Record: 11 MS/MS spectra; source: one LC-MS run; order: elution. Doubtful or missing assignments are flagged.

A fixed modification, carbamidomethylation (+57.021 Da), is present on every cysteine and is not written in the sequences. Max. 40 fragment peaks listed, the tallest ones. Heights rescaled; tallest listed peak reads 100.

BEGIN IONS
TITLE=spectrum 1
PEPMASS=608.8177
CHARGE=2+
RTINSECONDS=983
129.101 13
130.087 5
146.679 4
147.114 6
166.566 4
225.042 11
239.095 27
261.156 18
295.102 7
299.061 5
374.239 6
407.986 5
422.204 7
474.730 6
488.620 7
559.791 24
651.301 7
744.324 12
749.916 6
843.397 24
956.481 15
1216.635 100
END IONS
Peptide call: unassigned

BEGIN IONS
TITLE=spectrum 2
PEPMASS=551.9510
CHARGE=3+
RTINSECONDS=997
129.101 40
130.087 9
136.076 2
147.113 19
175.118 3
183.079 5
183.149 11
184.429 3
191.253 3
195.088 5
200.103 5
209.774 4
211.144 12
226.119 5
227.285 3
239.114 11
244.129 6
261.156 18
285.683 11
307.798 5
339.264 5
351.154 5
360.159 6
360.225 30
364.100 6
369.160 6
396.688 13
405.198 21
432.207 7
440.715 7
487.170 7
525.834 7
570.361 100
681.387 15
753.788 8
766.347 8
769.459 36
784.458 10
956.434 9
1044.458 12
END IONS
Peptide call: THKGENSMAQPIVNK, very high
Elemental formula: C69H116N22O23S | Theoretical neutral mass: 1652.8304 Da | Error: +0.4 ppm | Order not shown by the fragments: T1-H2, K3-M8, P11-I12
Interpreted peaks: 570.36 [y5], 129.10 [y1-H2O], 769.46 [y7], 360.23 [y3], 147.11 [y1], 261.16 [y2], 681.39 [y6-NH3], 211.14 [PI internal], 239.11 [b2], 183.15 [PI-CO internal], 285.68 [y5++], 130.09 [y1-NH3], 956.43 [b9], 244.13 [y2-NH3], 369.16 [b7-NH3++], 200.10 [AQ internal], 226.12 [QP internal]

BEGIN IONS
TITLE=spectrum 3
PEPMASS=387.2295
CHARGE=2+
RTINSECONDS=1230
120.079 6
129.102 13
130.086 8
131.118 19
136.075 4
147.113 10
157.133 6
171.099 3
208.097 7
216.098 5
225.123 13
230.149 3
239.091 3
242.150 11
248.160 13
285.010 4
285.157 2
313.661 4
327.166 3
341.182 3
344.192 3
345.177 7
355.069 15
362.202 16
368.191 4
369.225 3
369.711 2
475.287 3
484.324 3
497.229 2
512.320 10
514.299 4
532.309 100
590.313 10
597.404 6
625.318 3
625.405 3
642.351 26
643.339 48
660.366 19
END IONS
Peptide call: LQGLNTK, very high
Elemental formula: C33H60N10O11 | Theoretical neutral mass: 772.4443 Da | Error: +0.2 ppm | Order not shown by the fragments: none
Interpreted peaks: 532.31 [y5], 643.34 [y6-NH3], 642.35 [y6-H2O], 660.37 [y6], 362.20 [y3], 129.10 [y1-H2O], 248.16 [y2], 225.12 [b2-NH3], 242.15 [b2], 147.11 [y1], 130.09 [y1-NH3], 345.18 [y3-NH3], 216.10 [NT internal], 514.30 [y5-H2O], 475.29 [y4], 344.19 [y3-H2O], 230.15 [y2-H2O], 285.16 [GLN internal]

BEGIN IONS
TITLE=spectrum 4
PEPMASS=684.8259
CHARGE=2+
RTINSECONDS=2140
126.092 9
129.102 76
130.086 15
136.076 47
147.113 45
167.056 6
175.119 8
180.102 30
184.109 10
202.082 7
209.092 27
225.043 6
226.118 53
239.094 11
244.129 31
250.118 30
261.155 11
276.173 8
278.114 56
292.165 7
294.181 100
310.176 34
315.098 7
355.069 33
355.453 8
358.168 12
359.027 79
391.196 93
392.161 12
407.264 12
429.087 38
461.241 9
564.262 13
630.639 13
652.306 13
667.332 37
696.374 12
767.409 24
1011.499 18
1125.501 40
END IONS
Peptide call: DKNDEALCIYK, high
Elemental formula: C58H93N15O21S | Theoretical neutral mass: 1367.6391 Da | Error: -1.4 ppm | Order not shown by the fragments: D1-K2, D4-E5, L7-I9
Interpreted peaks: 129.10 [y1-H2O], 226.12 [b2-H2O], 136.08 [imm. Y], 147.11 [y1], 310.18 [y2], 244.13 [b2], 767.41 [y6], 130.09 [y1-NH3], 696.37 [y5], 358.17 [b3], 292.17 [y2-H2O]

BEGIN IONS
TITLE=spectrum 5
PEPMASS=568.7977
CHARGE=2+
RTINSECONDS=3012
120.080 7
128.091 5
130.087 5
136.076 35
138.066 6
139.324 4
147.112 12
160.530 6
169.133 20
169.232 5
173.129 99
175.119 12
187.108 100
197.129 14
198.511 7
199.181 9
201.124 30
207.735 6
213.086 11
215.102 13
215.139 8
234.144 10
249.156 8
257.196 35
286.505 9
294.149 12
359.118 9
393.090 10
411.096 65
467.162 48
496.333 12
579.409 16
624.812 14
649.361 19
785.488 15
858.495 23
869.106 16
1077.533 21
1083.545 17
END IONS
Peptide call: no reliable match

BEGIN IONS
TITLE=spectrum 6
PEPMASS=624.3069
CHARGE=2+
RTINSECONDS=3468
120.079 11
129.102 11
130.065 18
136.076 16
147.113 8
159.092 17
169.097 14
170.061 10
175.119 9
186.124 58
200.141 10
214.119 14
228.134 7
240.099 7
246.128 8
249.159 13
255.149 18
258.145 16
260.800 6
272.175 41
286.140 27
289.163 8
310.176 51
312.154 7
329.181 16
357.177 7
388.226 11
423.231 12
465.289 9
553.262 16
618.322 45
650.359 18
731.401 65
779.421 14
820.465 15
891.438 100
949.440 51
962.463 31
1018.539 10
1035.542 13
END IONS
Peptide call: unknown

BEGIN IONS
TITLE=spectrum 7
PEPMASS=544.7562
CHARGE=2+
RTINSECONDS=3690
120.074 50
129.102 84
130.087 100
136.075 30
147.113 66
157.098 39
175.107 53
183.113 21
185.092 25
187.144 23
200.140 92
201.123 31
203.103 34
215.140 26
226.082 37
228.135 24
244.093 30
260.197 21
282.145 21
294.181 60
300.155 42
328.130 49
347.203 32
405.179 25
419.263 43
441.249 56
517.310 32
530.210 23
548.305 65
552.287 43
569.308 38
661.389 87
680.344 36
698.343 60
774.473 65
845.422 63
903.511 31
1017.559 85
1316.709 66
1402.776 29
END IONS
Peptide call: ENFEQFFK, very high
Elemental formula: C52H69N11O15 | Theoretical neutral mass: 1087.4975 Da | Error: +0.4 ppm | Order not shown by the fragments: E1-N2, F3-E4
Interpreted peaks: 130.09 [y1-NH3], 129.10 [y1-H2O], 147.11 [y1], 845.42 [y6], 294.18 [y2], 441.25 [y3], 552.29 [y4-NH3], 569.31 [y4], 226.08 [b2-H2O], 680.34 [y5-H2O], 244.09 [b2], 405.18 [FEQ internal]

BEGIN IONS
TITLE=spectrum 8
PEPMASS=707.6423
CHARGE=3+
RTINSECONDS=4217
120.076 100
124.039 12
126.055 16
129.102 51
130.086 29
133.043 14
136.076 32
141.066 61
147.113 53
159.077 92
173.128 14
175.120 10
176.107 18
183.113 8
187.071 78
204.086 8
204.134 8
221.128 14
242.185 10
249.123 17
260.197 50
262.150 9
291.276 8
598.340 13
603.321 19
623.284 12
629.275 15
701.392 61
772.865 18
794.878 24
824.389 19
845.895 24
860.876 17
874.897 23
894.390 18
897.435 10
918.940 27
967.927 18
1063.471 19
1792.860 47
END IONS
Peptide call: unassigned

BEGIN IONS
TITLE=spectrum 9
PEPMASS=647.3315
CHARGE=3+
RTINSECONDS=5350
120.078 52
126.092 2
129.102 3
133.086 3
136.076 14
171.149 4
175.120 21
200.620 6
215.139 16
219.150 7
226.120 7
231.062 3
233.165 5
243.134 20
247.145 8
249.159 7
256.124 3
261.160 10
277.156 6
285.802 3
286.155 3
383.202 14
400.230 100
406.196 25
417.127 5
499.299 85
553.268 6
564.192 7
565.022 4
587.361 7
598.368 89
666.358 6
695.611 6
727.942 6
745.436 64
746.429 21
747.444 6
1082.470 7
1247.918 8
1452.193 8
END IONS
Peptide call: no confident match

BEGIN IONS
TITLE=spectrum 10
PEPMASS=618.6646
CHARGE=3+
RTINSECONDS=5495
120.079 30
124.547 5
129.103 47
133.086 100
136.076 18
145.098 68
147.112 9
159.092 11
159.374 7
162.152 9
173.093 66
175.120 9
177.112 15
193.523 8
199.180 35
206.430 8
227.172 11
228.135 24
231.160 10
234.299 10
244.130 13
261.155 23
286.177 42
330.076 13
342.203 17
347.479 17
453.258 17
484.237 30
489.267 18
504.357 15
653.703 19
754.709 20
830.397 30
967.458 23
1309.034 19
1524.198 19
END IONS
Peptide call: TAILIDFIHAATYYNK, high
Elemental formula: C88H132N20O24 | Theoretical neutral mass: 1852.9723 Da | Error: -0.2 ppm | Order not shown by the fragments: T1-A2, L4-I8, A10-Y14
Interpreted peaks: 145.10 [a2], 173.09 [b2], 129.10 [y1-H2O], 286.18 [b3], 120.08 [imm. F], 484.24 [y8++], 830.40 [y7], 967.46 [y8], 261.16 [y2], 136.08 [imm. Y], 489.27 [LIDF internal], 342.20 [LID internal], 244.13 [y2-NH3], 147.11 [y1]

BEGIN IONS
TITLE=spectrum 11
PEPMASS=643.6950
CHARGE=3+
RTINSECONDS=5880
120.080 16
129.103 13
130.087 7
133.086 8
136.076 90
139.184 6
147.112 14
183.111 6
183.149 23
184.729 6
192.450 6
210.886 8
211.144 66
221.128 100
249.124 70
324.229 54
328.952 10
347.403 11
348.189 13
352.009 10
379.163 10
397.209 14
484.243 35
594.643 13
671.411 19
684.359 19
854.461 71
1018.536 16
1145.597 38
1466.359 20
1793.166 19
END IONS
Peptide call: TFVPLIIGAYGLSLSSYK, very high
Elemental formula: C93H145N19O25 | Theoretical neutral mass: 1928.0659 Da | Error: -1.4 ppm | Order not shown by the fragments: T1-F2, P4-I6, G8-Y10, G11-L12, S13-L14, S16-Y17
Interpreted peaks: 221.13 [a2], 136.08 [imm. Y], 854.46 [y8], 249.12 [b2], 211.14 [PL internal], 324.23 [PLI internal], 1145.60 [y11], 484.24 [y4], 183.15 [PL-CO internal], 671.41 [b6], 684.36 [y6], 120.08 [imm. F], 147.11 [y1], 397.21 [y3], 129.10 [y1-H2O], 348.19 [b3], 130.09 [y1-NH3]

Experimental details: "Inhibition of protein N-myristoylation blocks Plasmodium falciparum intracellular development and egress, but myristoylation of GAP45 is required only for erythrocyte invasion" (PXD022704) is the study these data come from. Biological source: Plasmodium falciparum 3D7. Saponin-lysed parasites; YnMyr-labelled proteins clicked to AzTB biotin, neutravidin-enriched, reduced, alkylated, on-bead trypsin digested, StageTip desalted; nanoLC C18 50 cm, Q Exactive DDA HCD, label-free quantification. Conditions of this sample: strain: 3D7; material: schizont-stage parasites (saponin-lysed infected erythrocytes); treatment: vehicle (DMSO); time: 11 hours labelling, 34 to 45 hours post-invasion; medium: RPMI 1640 with Albumax II; extract: YnMyr-labelled proteins, neutravidin enriched. Peptides were generated by digestion with trypsin. What were the spectra measured on? Q Exactive.